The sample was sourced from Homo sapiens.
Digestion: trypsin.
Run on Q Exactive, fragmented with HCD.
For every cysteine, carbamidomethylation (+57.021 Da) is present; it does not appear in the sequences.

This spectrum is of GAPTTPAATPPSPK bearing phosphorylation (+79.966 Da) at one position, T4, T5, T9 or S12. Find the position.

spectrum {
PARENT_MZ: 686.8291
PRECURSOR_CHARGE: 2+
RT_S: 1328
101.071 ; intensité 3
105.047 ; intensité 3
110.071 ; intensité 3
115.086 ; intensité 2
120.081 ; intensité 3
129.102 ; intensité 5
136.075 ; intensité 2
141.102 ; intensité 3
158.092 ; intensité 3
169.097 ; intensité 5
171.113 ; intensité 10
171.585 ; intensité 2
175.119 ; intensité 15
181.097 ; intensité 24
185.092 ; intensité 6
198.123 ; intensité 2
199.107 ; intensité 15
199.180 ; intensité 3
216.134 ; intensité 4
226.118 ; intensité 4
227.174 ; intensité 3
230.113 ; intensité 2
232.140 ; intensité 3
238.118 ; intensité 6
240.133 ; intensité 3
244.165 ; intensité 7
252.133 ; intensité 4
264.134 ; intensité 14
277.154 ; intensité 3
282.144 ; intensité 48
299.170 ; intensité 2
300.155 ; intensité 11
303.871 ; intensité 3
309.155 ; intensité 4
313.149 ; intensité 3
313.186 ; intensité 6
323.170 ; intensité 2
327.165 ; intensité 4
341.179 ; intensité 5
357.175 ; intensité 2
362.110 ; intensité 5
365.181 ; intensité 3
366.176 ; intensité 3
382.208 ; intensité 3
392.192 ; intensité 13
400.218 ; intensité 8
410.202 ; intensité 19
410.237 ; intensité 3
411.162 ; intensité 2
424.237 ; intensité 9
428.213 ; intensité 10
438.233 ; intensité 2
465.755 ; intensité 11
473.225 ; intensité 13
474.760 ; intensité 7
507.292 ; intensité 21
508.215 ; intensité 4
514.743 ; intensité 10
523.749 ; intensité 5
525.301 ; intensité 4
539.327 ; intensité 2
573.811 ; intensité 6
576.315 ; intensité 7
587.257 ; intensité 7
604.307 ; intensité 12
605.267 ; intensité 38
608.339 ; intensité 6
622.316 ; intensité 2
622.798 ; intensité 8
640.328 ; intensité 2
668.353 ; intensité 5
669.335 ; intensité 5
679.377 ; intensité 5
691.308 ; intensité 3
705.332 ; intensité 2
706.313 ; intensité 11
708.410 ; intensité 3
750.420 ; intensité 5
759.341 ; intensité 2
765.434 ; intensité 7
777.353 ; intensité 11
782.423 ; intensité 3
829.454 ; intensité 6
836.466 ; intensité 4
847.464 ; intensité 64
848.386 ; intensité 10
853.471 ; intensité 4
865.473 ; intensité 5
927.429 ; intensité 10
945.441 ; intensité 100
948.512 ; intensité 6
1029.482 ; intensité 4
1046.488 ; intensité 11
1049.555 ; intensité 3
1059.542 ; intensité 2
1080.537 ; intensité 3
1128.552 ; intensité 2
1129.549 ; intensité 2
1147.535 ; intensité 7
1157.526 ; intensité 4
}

Modification site S12, peptide GAPTTPAATPPS(+79.97)PK. There is a fit between y3 at 411.162, y4 at 508.215 and y5 at 605.267 and S12, and none between y3 at 411.162, y4 at 508.215 and y5 at 605.267 and T9. On the basis of y9^2 at 473.225, y5 at 605.267 and y9 at 945.441, the site that fits is S12, not T5. A modification at S12 accounts for y9^2 at 473.225, y5 at 605.267 and y9 at 945.441, whereas one at T4 does not.

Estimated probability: 98%
Fragment ions: 101.071 a2, 129.102 y1-H2O, 141.102 int AP-CO, 169.097 int AP, 171.113 int PT-CO, 181.097 int PT-H2O, 198.123 a3, 199.107 int PT, 226.118 b3, 240.133 int PAA, 244.165 y2, 282.144 int PTT-H2O, 299.170 a4, 300.155 int PTT, 309.155 b4-H2O, 313.186 y3-H3PO4, 327.165 b4, 341.179 int TPAA, 362.110 int PPS(+79.97), 400.218 a5, 410.202 b5-H2O, 410.237 y4-H3PO4, 411.162 y3, 424.237 y9-H3PO4^2, 428.213 b5, 438.233 int PAATP, 473.225 y9^2, 474.760 y10-H3PO4^2, 507.292 y5-H3PO4, 508.215 y4, 514.743 y10-H2O^2, 523.749 y10^2, 573.811 y12-H3PO4^2, 587.257 y5-H2O, 605.267 y5, 608.339 y6-H3PO4, 622.798 y12^2, 679.377 y7-H3PO4, 706.313 y6, 759.341 y7-H2O, 777.353 y7, 847.464 y9-H3PO4, 848.386 y8, 927.429 y9-H2O, 945.441 y9, 948.512 y10-H3PO4, 1046.488 y10, 1049.555 y11-H3PO4, 1147.535 y11